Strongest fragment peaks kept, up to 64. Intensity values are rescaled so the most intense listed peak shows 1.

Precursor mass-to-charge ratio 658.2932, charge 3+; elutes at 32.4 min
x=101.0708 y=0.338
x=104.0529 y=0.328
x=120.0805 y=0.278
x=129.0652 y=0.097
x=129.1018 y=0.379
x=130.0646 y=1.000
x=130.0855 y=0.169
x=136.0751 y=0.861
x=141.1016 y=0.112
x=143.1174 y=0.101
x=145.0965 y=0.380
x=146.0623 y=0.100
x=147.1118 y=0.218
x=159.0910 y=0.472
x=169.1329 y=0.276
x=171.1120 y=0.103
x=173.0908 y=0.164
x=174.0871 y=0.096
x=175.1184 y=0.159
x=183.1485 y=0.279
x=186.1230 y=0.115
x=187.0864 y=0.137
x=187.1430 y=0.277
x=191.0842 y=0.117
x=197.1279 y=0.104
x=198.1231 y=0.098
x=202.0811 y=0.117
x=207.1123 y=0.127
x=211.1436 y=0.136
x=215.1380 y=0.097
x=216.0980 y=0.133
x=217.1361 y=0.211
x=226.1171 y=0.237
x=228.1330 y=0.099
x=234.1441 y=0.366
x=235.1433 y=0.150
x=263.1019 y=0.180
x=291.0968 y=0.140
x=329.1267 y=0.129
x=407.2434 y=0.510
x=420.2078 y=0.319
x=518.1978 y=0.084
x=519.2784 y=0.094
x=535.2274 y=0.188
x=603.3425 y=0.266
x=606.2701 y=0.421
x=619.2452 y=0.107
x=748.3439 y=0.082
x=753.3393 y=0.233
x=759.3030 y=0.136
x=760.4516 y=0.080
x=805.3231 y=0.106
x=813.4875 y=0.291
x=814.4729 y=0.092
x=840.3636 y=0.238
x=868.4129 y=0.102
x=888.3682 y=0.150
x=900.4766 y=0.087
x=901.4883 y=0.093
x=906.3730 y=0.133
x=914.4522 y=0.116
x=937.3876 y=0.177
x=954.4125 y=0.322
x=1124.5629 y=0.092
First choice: GK[Carbamidomethyl]C[Carbamidomethyl]DTWTINSFADGESK (confidence 0.45); else [Carbamidomethyl]-GKC[Carbamidomethyl]DTWTINSFADGESK (confidence 0.15); else GKC[Carbamidomethyl]D[Carbamidomethyl]TWTINSFADGESK (confidence 0.10)
Measured neutral mass: 1971.858 Da
Explained peaks for the leading candidate:
ion	m/z
y1	147.1118
y2	234.1441
y4	420.2078
y5	535.2274
y6	606.2701
y7	753.3393
y8	840.3636
y9	954.4125
b4	518.1978
b5	619.2452
b6	805.3231
b7	906.3730
y1-H2O	129.1018
y1-NH3	130.0855
y3-H2O²⁺	173.0908
y9-NH3	937.3876
b2-NH3	226.1171
b7-H2O	888.3682
immonium F	120.0805
immonium W	159.0910

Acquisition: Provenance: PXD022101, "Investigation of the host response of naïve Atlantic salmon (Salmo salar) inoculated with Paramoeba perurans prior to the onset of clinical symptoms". The sample was prepared from Salmo salar. Sample details: material: blood serum. Cleaved with trypsin. Instrument: Q Exactive (fragmentation by HCD).